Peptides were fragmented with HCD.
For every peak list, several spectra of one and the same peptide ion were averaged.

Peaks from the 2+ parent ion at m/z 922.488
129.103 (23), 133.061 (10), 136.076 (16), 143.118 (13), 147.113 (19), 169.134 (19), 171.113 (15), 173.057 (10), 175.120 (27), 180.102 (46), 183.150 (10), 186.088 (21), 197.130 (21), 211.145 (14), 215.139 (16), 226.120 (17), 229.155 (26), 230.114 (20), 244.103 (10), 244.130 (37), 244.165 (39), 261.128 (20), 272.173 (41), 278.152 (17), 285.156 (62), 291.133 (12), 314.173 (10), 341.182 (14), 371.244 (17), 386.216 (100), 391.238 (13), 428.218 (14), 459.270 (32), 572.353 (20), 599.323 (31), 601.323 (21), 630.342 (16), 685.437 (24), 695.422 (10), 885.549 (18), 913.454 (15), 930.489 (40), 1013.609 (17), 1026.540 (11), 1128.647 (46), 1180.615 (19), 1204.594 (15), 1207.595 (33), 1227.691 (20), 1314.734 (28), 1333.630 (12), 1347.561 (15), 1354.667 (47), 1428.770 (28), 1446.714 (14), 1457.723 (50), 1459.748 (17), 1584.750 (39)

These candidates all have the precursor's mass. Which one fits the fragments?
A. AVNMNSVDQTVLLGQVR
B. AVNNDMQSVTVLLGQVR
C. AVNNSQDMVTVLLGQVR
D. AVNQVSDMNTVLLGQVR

A
b and y ions with a match: 12 for A, 7 for B, 7 for C and 8 for D.

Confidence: confident, 99%
Peaks accounted for: {"143.12": "a2", "171.11": "b2", "175.12": "y1", "285.16": "b3", "459.27": "y4", "572.35": "y5", "685.44": "y6", "885.55": "y8", "1013.61": "y9", "1128.65": "y10", "1227.69": "y11", "1314.73": "y12", "1428.77": "y13"}